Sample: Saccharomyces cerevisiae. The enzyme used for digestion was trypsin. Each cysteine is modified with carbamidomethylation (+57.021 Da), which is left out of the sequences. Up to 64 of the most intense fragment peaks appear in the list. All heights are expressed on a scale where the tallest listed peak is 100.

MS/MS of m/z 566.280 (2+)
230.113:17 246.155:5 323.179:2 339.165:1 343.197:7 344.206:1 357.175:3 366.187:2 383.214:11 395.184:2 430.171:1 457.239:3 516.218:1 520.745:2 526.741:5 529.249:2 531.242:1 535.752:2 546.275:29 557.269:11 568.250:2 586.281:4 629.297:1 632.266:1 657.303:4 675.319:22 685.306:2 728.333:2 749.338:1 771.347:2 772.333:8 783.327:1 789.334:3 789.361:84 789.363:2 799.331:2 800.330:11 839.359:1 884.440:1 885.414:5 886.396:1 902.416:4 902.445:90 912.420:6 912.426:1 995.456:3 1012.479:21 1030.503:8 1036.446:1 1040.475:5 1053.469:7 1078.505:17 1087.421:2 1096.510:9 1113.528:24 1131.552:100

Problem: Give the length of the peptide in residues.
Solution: The peptide has 9 residues.

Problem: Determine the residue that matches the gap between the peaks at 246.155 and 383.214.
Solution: A residue mass of 137.059, that of histidine (H), matches the observed gap of 137.059.

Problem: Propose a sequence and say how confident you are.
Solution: TQINEYHAR
ID confidence: 0.99

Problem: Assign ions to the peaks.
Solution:
| m/z | ion |
|---|---|
| 230.113 | b_2 |
| 246.155 | y_2 |
| 339.165 | internal INE-H2O |
| 343.197 | b_3 |
| 357.175 | internal INE |
| 366.187 | y_3-NH3 |
| 383.214 | y_3 |
| 395.184 | y_6++ |
| 430.171 | internal EYH |
| 457.239 | b_4 |
| 529.249 | y_4-NH3 |
| 546.275 | y_4 |
| 557.269 | precursor-H2O++ |
| 586.281 | b_5 |
| 657.303 | y_5-H2O |
| 675.319 | y_5 |
| 749.338 | b_6 |
| 771.347 | y_6-H2O |
| 772.333 | y_6-NH3 |
| 789.363 | y_6 |
| 884.440 | y_7-H2O |
| 885.414 | y_7-NH3 |
| 886.396 | b_7 |
| 902.445 | y_7 |
| 1030.503 | y_8 |
| 1131.552 | precursor |

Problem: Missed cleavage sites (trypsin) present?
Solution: Count: 0.